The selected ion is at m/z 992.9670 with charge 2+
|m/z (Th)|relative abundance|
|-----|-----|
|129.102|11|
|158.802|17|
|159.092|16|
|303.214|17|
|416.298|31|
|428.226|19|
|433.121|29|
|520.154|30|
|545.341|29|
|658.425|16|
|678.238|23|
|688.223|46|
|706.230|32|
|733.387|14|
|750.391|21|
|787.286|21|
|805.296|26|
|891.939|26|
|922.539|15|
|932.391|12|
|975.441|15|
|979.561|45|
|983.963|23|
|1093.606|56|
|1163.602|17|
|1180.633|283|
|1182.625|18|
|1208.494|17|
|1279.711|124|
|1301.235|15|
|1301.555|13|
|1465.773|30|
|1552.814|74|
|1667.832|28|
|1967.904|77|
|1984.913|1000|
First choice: SDDDSWVSNGTYLELRK [0.99]
Modifications: none | Chemical formula: C85H129N23O32 | Calculated monoisotopic mass: 1983.9174 Da | Mass error: +1.0 ppm | Cleavages seen: 13 of 16 | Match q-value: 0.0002 | Species: Homo sapiens
Assigned peaks: 129.102 [y1-H2O], 159.092 [imm. W], 303.214 [y2], 416.298 [y3], 433.121 [b4], 520.154 [b5], 545.341 [y4], 658.425 [y5], 678.238 [a6], 688.223 [b6-H2O], 706.230 [b6], 733.387 [y12 2+], 787.286 [b7-H2O], 805.296 [b7], 891.939 [y15 2+], 922.539 [y7], 979.561 [y8], 983.963 [precursor-H2O 2+], 1093.606 [y9], 1163.602 [y10-NH3], 1180.633 [y10], 1279.711 [y11], 1465.773 [y12], 1552.814 [y13], 1667.832 [y14]

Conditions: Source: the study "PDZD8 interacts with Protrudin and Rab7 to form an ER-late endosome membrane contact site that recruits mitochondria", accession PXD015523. The biological source of the sample is Homo sapiens. The digestion used trypsin. The instrument in this experiment was Q Exactive Plus. Charge deconvolution was applied to those fragments whose charge was readable.